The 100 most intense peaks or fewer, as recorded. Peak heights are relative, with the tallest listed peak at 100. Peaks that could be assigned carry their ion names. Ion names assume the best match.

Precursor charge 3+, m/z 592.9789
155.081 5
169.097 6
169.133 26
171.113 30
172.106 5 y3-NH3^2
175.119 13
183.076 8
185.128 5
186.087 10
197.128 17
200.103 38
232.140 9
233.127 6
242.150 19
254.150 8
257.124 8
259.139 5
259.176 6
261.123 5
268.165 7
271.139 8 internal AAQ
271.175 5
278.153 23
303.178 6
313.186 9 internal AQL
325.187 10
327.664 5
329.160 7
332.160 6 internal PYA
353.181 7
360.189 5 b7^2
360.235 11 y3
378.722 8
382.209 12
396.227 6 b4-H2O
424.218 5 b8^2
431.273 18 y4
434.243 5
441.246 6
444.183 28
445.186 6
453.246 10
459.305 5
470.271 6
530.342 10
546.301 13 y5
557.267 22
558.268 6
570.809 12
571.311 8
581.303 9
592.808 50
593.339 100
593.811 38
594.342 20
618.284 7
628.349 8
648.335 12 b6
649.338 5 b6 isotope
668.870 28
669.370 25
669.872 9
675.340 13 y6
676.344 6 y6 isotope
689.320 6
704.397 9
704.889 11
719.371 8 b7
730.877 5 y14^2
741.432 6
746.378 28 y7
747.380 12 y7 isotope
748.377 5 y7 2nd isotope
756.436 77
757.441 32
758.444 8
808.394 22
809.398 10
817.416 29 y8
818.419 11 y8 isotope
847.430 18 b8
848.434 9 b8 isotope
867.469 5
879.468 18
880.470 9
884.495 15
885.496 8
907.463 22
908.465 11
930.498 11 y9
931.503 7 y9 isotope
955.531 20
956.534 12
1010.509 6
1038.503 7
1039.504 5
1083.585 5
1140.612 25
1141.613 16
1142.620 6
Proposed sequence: KSTPYAAQLAAEDAGRK [99%]
Share of listed intensity explained: 19% | Bond coverage: 10 of 16 | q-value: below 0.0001 | Protein match: Small ribosomal subunit protein uS11 (rpsK, Q5LW33) | Residues: 58-74 | Protein's organism: Ruegeria pomeroyi
Likely co-fragmented peptide: RGDDLPPGVMK [z=2] - y2 278.153, y4 434.243, b4 444.183, b5 557.267, y6 628.349, y7 741.432, b8 808.394, b9 907.463, b10 1038.503

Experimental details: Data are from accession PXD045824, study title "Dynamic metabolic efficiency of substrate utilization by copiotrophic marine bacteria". The study's record names Alteromonas macleodii and Ruegeria pomeroyi DSS-3. Sample details: strain: DSS-3; material: cells; medium: glucose + acetate. Protein digestion was performed with trypsin. The mass spectrometer used for acquisition was Orbitrap Fusion.